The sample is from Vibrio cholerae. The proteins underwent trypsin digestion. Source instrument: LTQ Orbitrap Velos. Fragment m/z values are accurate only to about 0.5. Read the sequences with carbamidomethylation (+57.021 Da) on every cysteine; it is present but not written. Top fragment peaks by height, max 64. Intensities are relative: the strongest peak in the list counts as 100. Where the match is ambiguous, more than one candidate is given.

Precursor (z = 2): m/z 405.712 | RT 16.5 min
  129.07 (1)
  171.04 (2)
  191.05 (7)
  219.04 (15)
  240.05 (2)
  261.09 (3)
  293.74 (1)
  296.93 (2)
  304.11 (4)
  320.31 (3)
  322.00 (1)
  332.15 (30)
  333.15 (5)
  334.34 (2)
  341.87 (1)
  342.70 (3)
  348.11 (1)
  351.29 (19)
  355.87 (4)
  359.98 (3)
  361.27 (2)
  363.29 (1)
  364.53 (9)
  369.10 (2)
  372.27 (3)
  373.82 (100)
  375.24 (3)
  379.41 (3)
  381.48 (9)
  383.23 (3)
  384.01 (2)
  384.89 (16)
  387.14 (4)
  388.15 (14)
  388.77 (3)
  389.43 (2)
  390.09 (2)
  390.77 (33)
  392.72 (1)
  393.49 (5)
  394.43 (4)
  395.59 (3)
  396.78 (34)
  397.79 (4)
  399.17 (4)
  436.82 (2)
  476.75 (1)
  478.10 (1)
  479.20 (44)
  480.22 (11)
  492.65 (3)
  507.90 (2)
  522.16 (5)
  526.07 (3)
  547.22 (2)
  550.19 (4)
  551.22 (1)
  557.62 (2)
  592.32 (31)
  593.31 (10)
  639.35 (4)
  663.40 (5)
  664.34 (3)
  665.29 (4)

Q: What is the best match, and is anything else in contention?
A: M[+15.9949]AIFANK
How sure: almost certain, 99%
Close rivals: none

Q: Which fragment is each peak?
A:
191.05 a2
219.04 b2
261.09 y2
304.11 a3
332.15 y3 or b3
396.78 prec-H2O^2
479.20 y4
480.22 y4+i
550.19 b5
551.22 b5+i
592.32 y5
593.31 y5+i
663.40 y6

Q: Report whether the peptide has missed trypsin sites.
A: Missed cleavages: none.

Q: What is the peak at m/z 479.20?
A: Peak at m/z 479.20, assigned y4: the last 4 residues (FANK), charge 1+.

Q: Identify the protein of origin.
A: DUF3466 family protein (EYB64_09670, A0A7Z7VMM3), residues 458 to 464; number of other genes with the same peptide: 8.